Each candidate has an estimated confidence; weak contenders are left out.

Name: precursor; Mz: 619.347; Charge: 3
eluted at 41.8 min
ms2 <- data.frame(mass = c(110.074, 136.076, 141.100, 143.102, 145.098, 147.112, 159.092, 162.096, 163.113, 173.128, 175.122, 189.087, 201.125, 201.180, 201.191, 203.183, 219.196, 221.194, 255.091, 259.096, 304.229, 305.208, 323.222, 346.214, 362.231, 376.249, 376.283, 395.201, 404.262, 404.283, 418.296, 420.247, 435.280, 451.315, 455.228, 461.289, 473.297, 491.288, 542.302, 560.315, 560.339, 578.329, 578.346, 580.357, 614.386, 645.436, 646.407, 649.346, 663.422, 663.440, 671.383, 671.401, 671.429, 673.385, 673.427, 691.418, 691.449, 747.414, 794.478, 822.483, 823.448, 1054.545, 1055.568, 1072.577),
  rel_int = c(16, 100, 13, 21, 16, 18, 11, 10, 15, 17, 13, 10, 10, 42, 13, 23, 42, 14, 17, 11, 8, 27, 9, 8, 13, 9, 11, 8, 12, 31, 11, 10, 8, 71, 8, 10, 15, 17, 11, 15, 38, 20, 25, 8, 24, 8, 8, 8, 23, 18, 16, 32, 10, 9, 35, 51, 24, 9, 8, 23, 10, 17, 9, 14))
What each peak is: 451.315: y1 +K(itraq8), 614.386: y2 +Y, 671.401: y3 +G, 404.283: b1 +(itraq8)-V, 578.346: b3 +SS, 691.418: b4 +L, 822.483: b5 +M, 1072.577: b7 +YS, 473.297: b2-18, 560.339: b3-18, 673.427: b4-18, 1054.545: b7-18, 376.283: a1, 663.440: a4, 794.478: a5, 173.128: int SL-28, 201.125: int SL, 136.076: Y immonium
Best match: (itraq8)-VSSLMYSLGYK(itraq8)
Estimated confidence: 0.99
Alternatives: -
Formula: C71[13C]14H138N18[15N]2O23S | Explained intensity: 46% | Bonds covered: 8 of 10 | Neutral mass: 1855.019 Da | Order not shown by the fragments: Y6-S7

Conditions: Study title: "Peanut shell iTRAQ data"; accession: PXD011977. Sample origin: Arachis hypogaea. The sample: run type: fraction series; material: shell; extract: high-pH reversed-phase peptide fraction; itraq channels: mixed treatment conditions. Digestion: trypsin. Spectrometer: TripleTOF 5600.